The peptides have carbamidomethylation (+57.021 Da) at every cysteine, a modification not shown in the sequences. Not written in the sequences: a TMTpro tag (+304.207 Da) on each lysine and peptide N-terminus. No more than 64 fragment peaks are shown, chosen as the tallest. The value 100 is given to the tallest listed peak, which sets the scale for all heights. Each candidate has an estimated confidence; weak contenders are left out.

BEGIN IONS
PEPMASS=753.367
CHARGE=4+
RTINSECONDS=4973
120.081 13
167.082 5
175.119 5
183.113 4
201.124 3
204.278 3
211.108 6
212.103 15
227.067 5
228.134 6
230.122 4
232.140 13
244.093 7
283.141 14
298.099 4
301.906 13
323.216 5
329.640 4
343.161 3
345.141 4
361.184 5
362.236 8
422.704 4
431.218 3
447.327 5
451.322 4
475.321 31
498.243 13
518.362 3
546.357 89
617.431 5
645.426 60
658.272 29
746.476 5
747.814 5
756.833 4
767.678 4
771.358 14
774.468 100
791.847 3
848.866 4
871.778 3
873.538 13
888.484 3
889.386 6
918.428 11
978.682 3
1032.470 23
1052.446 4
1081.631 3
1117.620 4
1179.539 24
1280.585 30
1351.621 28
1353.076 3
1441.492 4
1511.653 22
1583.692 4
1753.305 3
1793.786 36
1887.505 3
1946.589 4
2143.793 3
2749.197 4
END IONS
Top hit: GIAVEVQDTPNACATFNFLCHEGR, near certain
Monoisotopic mass: 3009.4398 Da | Cleavages seen: 21 of 23 | Measured neutral mass: 3009.439 Da
Fragment ions: 120.08 immonium F, 175.12 y1, 212.10 internal-PN, 228.13 internal-VQ, 232.14 y2, 244.09 internal-QD, 283.14 internal-PNA, 298.10 internal-CH, 329.64 y5++, 343.16 internal-VQD, 345.14 internal-QDT, 361.18 y3, 362.24 b1, 447.33 a2, 475.32 b2, 498.24 y4, 518.36 a3, 546.36 b3, 617.43 a4, 645.43 b4, 658.27 y5, 746.48 a5, 747.81 y12-NH3++, 771.36 y6, 774.47 b5, 791.85 y13++, 848.87 y14++, 873.54 b6, 918.43 y7, 1032.47 y8, 1179.54 y9, 1280.59 y10, 1351.62 y11, 1511.65 y12, 1793.79 y15

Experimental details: The sample: organism: Homo sapiens; strain: H1299; material: cells. The protein sample was treated with trypsin for digestion. What were the spectra measured on? Q Exactive HF-X.